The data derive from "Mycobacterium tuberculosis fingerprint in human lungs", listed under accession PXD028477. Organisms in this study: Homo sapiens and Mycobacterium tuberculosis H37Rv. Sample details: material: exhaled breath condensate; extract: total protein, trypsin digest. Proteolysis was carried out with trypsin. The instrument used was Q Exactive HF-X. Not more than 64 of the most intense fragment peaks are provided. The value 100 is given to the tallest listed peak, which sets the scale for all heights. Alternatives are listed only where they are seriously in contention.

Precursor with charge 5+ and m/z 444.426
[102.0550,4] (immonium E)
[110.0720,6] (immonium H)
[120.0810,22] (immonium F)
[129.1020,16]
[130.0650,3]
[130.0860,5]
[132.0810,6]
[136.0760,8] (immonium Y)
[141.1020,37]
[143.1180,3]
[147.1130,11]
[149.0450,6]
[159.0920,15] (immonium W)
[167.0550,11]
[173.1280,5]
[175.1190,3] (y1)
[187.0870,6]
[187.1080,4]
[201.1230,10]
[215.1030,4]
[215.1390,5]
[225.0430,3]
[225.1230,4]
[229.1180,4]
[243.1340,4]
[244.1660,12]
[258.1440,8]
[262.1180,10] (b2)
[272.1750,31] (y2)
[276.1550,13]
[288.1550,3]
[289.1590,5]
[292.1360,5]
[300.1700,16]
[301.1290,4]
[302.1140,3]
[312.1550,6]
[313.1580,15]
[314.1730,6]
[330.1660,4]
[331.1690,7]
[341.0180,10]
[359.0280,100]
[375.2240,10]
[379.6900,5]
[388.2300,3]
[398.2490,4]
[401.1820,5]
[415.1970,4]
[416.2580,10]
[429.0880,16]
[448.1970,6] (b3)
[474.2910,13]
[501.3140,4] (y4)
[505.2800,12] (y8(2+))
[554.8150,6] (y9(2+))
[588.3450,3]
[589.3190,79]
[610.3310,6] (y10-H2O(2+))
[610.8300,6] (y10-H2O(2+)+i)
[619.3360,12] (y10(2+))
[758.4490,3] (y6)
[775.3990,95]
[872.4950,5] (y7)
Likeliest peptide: FNWYVDGVEVHNAK[Carboxymethyl]TKPR (prob. 0.70)
Precursor neutral mass: 2217.094 Da